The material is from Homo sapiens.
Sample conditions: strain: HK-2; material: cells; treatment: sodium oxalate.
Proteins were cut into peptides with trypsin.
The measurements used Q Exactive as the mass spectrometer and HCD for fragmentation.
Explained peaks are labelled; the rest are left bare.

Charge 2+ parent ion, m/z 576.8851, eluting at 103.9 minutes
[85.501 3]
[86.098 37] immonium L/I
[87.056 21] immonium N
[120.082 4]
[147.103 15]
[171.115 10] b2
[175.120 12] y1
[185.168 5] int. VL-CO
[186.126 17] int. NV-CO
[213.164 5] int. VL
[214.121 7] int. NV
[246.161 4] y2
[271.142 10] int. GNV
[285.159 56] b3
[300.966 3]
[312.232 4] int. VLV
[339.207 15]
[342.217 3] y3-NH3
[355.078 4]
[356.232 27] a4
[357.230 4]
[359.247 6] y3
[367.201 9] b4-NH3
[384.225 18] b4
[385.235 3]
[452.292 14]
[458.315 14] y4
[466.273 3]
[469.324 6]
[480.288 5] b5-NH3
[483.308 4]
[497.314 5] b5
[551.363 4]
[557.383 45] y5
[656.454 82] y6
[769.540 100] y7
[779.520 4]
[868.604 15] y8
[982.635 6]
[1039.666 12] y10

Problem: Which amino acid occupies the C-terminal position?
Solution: Arginine (R).

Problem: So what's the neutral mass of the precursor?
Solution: Evaluating 2 × (m/z − 1.00728) gives 1151.756 Da.

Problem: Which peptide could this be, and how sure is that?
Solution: {"LGNVLVVVLAR": "99%"}

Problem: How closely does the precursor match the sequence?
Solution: The calculated m/z comes out at 576.8768, for an error of +14.4 ppm.

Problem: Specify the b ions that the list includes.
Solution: b2, b3, b4 and b5.

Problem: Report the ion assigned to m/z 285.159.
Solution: The ion b3 gives the peak at m/z 285.159; it corresponds to the first 3 residues (LGN), charge 1+.